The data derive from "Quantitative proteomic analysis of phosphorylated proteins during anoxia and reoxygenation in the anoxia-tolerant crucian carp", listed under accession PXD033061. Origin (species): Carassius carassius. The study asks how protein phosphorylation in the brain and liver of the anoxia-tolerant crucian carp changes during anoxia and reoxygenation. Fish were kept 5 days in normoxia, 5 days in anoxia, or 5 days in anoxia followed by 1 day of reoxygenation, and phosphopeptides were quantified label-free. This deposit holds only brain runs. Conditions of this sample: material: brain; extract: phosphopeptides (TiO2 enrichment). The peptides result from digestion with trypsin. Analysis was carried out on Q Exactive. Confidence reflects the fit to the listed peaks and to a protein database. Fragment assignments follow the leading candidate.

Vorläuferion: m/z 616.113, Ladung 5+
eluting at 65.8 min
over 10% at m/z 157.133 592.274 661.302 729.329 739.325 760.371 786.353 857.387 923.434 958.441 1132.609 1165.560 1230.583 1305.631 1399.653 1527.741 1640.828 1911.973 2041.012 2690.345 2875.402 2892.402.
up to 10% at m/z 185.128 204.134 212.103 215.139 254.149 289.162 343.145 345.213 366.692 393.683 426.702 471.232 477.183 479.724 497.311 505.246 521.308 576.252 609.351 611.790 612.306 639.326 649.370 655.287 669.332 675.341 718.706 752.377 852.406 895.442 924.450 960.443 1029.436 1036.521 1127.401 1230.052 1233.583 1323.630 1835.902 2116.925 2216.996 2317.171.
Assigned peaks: y3 at 345.21; y4 at 505.25; y5 at 592.27; y6 at 729.33; y7 at 786.35; y7^2+ at 393.68; y8 at 857.39; y9 at 958.44; y9^2+ at 479.72; y13 at 1399.65; y14 at 1527.74; y15 at 1640.83; y18 at 1911.97; y19 at 2041.01; y20^3+ at 718.71; y21 at 2317.17; y24 at 2690.35; y26 at 2892.40; b2 at 185.13; b6 at 661.30; b7 at 760.37; b8 at 923.43; b9 at 1036.52; b10 at 1165.56; b11^2+ at 611.79; b12 at 1323.63; y26-NH3 at 2875.40; b3-H2O at 254.15; b12-H2O at 1305.63; a2 at 157.13; a8 at 895.44; int(PN) at 212.10; int(TL) at 215.14; int(PNM) at 343.15; int(SDHH) at 477.18
Ranking:
* ALSDHHVYLEGTLLKPNMVTAGHSC(cam)PTK - almost certain
Mods: carbamidomethylation on C25
Intensity explained: 67%
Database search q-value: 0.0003
Precursor neutral mass: 3075.529 Da
Order not fixed by the main ion series: A1-L2, S3-D4, P16-V19, P26-K28